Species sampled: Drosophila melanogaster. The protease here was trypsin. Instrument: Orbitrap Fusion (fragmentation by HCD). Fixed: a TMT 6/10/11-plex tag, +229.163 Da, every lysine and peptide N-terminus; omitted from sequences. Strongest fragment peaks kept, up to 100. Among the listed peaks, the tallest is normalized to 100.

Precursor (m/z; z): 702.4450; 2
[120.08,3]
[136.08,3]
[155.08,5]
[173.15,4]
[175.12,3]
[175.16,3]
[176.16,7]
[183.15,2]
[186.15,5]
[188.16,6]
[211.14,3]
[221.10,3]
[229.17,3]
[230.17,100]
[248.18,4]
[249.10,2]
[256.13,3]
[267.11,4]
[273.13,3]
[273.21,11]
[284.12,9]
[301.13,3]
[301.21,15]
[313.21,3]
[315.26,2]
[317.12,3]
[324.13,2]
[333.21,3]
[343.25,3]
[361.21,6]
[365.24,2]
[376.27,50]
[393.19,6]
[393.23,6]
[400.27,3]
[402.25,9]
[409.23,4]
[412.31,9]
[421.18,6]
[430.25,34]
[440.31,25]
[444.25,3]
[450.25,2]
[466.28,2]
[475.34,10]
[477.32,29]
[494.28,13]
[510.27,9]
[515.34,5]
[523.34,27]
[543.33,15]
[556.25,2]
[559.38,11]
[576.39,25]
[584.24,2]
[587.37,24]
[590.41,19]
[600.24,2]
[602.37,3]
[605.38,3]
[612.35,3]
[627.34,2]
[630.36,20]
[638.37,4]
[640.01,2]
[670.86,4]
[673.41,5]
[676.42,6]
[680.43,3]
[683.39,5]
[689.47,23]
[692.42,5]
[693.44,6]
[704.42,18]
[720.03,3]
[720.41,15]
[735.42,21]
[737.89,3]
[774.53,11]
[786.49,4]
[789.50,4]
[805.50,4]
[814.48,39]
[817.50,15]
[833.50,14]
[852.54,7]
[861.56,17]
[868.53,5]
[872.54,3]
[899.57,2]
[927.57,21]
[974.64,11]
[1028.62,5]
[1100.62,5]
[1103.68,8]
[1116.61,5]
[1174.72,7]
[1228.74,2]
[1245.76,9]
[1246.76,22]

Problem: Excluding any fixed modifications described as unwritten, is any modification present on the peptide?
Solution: Nope.

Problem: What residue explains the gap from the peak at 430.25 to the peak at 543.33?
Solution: The observed gap, 113.08, agrees with the residue mass of leucine or isoleucine (L/I), 113.08.

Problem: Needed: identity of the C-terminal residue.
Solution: It is lysine (K).

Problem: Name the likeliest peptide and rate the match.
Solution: {"AELSALITK": "99%"}

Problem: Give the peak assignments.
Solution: 376.27 is y1, 477.32 is y2, 590.41 is y3, 774.53 is y5, 861.56 is y6, 974.64 is y7, 1103.68 is y8, 301.21 is b1, 430.25 is b2, 543.33 is b3, 630.36 is b4, 814.48 is b6, 927.57 is b7, 1028.62 is b8, 612.35 is b4-18, 683.39 is b5-18, 273.21 is a1, 402.25 is a2, 515.34 is a3, 602.37 is a4, 786.49 is a6, 899.57 is a7, 693.44 is precursor-18^2, 230.17 is tag ion